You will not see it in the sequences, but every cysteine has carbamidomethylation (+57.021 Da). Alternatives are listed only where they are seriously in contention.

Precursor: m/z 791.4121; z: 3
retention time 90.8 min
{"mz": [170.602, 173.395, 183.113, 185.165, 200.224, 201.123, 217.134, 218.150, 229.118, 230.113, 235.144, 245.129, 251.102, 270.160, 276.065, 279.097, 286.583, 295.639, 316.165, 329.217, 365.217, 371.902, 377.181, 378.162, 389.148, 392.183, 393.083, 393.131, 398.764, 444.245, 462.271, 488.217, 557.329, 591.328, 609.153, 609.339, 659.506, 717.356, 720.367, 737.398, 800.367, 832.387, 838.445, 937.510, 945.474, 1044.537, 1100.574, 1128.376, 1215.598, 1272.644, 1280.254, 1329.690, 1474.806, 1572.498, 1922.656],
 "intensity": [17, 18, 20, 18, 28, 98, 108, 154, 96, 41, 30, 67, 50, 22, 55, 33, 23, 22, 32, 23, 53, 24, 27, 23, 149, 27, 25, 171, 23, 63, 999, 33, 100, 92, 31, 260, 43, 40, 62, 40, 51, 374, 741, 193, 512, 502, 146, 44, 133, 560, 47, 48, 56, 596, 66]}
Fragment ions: 183.113 (y3++) | 201.123 (y2-NH3) | 217.134 (internal FP-CO) | 218.150 (y2) | 229.118 (internal DI) | 230.113 (internal TQ) | 245.129 (internal FP) | 251.102 (internal DY-CO) | 270.160 (b5-H2O++) | 276.065 (internal CD) | 279.097 (internal DY) | 316.165 (internal PFA) | 329.217 (b3) | 365.217 (y3) | 377.181 (internal TQF) | 389.148 (internal DIC) | 392.183 (internal LDY) | 444.245 (b4) | 462.271 (y4) | 488.217 (internal VDIC) | 557.329 (b5) | 609.339 (y5) | 717.356 (b6) | 720.367 (y6-NH3) | 737.398 (y6) | 832.387 (b7) | 838.445 (y7) | 937.510 (y8) | 945.474 (b8) | 1044.537 (b9) | 1100.574 (y9) | 1215.598 (y10) | 1272.644 (b11)
Best match: KTVDICDLVLDYVTQFPFAK (99%)
Matched intensity: 80%
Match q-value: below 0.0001
Protein match: Uncharacterized protein (A0A5K4FAK2)
Protein positions: 39-58
Neutral mass: 2371.214 Da

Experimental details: The sample material stems from Schistosoma mansoni. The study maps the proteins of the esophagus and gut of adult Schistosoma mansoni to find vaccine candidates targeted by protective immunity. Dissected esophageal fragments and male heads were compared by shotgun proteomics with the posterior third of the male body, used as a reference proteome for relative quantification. Recorded for this sample: material: esophageal fragment; time: adult, 45 days after mouse infection. The enzyme used for digestion was trypsin.